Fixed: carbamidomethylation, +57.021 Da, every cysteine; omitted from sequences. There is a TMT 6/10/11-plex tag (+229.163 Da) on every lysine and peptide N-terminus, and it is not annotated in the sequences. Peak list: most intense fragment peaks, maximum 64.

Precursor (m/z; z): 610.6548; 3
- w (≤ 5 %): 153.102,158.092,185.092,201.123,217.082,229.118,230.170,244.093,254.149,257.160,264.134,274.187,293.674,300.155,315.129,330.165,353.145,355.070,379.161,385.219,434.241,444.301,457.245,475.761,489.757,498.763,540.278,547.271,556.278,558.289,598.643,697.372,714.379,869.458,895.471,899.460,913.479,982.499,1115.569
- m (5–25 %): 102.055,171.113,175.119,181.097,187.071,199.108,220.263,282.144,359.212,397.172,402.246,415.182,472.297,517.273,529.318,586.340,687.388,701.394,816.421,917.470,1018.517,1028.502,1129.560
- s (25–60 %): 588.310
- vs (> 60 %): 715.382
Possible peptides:
  ELGGEPTTDLADQVR | 99%
Modified residues: only the fixed ones
Molecular formula: C74[13C]4H129N20[15N]O29
Monoisotopic mass: 1828.9370 Da
Protein match: Bacterioferritin (DQK91_16975, A0A6P1ZEG7)
Residues: 67-81
Taxon: Oceanidesulfovibrio marinus
Precursor neutral mass: 1828.943 Da
Stretches of unproven order: none
Ion assignments:
175.119: y_1
274.187: y_2
402.246: y_3
517.273: y_4
588.310: y_5
701.394: y_6
816.421: y_7
917.470: y_8
1018.517: y_9
1115.569: y_10
558.289: y_10++
359.212: b_1
472.297: b_2
529.318: b_3
586.340: b_4
715.382: b_5
913.479: b_7
1129.560: b_9
158.092: y_1-NH3
257.160: y_2-NH3
385.219: y_3-NH3
899.460: y_8-H2O
697.372: b_5-H2O
895.471: b_7-H2O
444.301: a_2
687.388: a_5
171.113: int. LG
181.097: int. PT-H2O
187.071: int. GE
199.108: int. PT
201.123: int. DL-CO
217.082: int. TD
229.118: int. DL
244.093: int. DQ
282.144: int. PTT-H2O
300.155: int. PTT
315.129: int. ADQ
330.165: int. TDL
415.182: int. PTTD
102.055: imm E
230.170: cleaved tag

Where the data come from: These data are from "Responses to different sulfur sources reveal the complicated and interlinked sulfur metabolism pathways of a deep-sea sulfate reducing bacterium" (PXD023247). Source species: Oceanidesulfovibrio marinus. Sample conditions: run type: fraction series; strain: CS1; material: cells. Proteins were subjected to digestion with trypsin. Data were collected with HCD fragmentation on Q Exactive Plus.